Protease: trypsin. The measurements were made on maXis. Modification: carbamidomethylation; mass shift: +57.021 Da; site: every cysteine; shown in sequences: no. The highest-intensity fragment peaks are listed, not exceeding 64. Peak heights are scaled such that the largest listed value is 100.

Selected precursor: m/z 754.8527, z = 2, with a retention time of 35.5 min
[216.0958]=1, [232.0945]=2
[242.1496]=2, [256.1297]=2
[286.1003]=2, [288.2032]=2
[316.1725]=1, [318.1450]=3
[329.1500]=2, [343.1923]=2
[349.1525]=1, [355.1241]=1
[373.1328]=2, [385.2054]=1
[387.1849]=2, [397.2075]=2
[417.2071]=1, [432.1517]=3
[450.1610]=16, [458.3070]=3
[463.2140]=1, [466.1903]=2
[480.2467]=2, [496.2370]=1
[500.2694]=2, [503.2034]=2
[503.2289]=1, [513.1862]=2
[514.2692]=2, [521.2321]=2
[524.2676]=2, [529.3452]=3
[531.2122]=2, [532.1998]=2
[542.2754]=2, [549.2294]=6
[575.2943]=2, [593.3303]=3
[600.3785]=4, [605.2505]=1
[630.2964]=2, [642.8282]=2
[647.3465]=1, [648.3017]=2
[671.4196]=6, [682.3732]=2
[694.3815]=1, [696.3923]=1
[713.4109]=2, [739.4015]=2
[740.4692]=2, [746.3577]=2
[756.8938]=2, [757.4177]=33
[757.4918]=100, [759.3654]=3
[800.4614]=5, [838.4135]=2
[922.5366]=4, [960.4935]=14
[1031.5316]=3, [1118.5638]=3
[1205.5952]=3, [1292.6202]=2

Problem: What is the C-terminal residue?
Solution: R, that is, arginine.

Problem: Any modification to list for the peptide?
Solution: No, there is none to report.

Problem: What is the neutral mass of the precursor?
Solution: M = (m/z − 1.00728) × 2 = 1507.691 Da.

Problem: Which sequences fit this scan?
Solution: SESSSACEAAAGLIR
Confidence: firm
Next best: none in contention

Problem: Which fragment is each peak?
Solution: 286.10: b3-H2O, 288.20: y2, 373.13: b4-H2O, 458.31: y4, 529.35: y5, 600.38: y6, 671.42: y7, 800.46: y8, 960.49: y9, 1031.53: y10, 1118.56: y11, 1205.60: y12, 1292.62: y13

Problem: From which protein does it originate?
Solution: phosphoglucomutase (alpha-D-glucose-1,6-bisphosphate-dependent) (AT9943_LOCUS2029, A0A7G2DSK9), residues 158 to 172 (other genes whose proteins hold it: 4).

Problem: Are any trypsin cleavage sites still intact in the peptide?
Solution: None.

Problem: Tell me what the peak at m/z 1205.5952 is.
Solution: That's y12 at m/z 1205.5952, in other words the last 12 residues (SSACEAAAGLIR), charge 1+.